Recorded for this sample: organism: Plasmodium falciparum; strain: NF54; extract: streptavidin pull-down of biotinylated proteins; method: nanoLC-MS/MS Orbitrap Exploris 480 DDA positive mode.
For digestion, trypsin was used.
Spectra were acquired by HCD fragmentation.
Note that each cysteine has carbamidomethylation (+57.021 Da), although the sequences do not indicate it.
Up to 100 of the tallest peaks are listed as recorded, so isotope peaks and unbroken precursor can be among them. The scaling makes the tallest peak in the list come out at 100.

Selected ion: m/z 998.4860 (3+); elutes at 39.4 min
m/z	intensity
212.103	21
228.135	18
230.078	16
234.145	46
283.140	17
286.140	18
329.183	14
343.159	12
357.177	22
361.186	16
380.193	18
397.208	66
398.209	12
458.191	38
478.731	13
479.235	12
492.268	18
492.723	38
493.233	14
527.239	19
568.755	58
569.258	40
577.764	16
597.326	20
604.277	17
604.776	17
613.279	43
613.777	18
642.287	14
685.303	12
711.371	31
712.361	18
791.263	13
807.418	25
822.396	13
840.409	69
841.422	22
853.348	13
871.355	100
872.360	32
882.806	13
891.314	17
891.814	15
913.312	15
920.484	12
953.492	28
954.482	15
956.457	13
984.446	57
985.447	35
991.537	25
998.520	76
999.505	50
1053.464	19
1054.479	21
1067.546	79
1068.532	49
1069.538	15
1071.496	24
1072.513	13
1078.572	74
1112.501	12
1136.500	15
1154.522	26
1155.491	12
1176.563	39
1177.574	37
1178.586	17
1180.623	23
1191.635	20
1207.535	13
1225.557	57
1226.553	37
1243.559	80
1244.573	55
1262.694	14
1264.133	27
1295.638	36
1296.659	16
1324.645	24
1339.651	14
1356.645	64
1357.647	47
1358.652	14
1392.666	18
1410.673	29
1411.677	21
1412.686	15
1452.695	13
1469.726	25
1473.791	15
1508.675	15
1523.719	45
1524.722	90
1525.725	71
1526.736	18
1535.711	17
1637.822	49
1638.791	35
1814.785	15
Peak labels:
234.145: y2
397.208: y3
597.326: y5
711.371: y6
840.409: y7
953.492: y8
1067.546: y9
1180.623: y10
1295.638: y11
1410.673: y12
1524.722: y13
1637.822: y14
1176.563: y21++
380.193: b3
642.287: b5
871.355: b7
984.446: b8
492.723: b8++
1243.559: b11
1356.645: b12
1469.726: b13
822.396: y7-H2O
1392.666: y12-H2O
853.348: b7-H2O
1053.464: b9-H2O
527.239: b9-H2O++
1154.522: b10-H2O
1155.491: b10-NH3
577.764: b10-H2O++
1225.557: b11-H2O
613.279: b11-H2O++
1452.695: b13-NH3
228.135: internal NI
230.078: internal DN
343.159: internal DNI
357.177: internal NIE
458.191: internal DDNI
398.209: y3 isotope
613.777: b11-H2O++ isotope
872.360: b7 isotope
985.447: b8 isotope
1226.553: b11-H2O isotope
1244.573: b11 isotope
1357.647: b12 isotope
1358.652: b12 2nd isotope
1411.677: y12 isotope
1412.686: y12 2nd isotope
1525.725: y13 isotope
1526.736: y13 2nd isotope
Best match: EIHFDDNISTAIINDDINIENSIYSK
Assignment confidence: almost certain
Chemical formula: C130H201N33O48; Theoretical neutral mass: 2992.4302 Da; Precursor mass error: +2.0 ppm; Matched intensity: 60%; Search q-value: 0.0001; Observed mass: 2992.436 Da